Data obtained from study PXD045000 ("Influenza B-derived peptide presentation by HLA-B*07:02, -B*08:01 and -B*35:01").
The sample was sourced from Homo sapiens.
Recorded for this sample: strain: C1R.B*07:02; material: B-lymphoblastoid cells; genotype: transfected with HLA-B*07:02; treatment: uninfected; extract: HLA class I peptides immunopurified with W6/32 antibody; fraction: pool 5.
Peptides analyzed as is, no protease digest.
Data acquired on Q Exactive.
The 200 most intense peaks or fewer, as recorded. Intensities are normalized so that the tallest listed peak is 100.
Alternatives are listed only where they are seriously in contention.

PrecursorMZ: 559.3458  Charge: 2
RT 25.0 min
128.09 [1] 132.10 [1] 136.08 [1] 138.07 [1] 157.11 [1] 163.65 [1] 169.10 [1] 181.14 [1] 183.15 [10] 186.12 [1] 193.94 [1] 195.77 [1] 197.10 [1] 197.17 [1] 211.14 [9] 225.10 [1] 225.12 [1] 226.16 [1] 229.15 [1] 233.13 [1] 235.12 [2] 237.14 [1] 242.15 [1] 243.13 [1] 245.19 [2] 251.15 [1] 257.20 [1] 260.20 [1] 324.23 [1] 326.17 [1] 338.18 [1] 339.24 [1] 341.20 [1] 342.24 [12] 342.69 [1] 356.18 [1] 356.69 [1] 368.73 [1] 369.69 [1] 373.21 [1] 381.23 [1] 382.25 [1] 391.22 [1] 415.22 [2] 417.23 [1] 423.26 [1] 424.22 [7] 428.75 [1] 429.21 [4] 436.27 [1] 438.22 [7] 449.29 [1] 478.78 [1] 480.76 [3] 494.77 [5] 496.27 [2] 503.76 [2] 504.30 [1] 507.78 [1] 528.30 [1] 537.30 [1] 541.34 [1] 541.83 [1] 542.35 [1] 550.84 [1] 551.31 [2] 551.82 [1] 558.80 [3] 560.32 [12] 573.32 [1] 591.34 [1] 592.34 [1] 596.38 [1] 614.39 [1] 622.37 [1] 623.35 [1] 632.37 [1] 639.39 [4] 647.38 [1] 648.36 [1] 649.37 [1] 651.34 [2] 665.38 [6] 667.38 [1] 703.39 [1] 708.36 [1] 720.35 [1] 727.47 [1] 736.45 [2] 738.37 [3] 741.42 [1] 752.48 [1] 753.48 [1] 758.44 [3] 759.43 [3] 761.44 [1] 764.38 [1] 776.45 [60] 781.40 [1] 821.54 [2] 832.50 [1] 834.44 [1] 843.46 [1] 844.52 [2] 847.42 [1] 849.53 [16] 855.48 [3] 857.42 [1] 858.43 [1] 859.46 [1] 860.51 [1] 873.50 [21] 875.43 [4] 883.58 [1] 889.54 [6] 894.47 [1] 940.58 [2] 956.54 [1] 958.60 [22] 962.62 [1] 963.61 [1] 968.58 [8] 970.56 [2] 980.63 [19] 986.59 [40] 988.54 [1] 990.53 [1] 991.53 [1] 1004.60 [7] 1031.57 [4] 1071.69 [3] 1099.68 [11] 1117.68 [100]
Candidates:
* HPRISGKPIL	firm
Calculated monoisotopic mass: 1116.6768 Da; Matched intensity: 67%; Cleavages seen: 9 of 9; Source protein: ADP-ribosylation factor-like protein 13B (ARL13B, Q3SXY8); Residues: 117-126; Precursor neutral mass: 1116.677 Da
Matched peaks: 132.10: y1 | 183.15: int. PI-CO | 186.12: int. GK | 211.14: int. PI | 226.16: int. KP | 235.12: b2 | 245.19: y2 | 324.23: y3-H2O | 339.24: int. KPI | 342.24: y3 | 373.21: b3-H2O | 391.22: b3 | 428.75: b8-NH3^2 | 504.30: b4 | 573.32: b5-H2O | 591.34: b5 | 592.34: b5 13C | 596.38: y6-H2O | 614.39: y6 | 639.39: int. PRISGK | 648.36: b6 | 727.47: y7 | 758.44: b7-H2O | 759.43: b7-NH3 | 776.45: b7 | 873.50: b8 | 883.58: y8 | 958.60: a9 | 962.62: y9-H2O | 963.61: y9-H2O 13C | 968.58: b9-H2O | 980.63: y9 | 986.59: b9 | 1117.68: prec
Likely interfering peptide: YPRPHSHLL [z=2] - 382.25: y3 | 417.23: b3 | 651.34: b5 | 703.39: y6 | 738.37: b6 | 875.43: b7 | 956.54: y8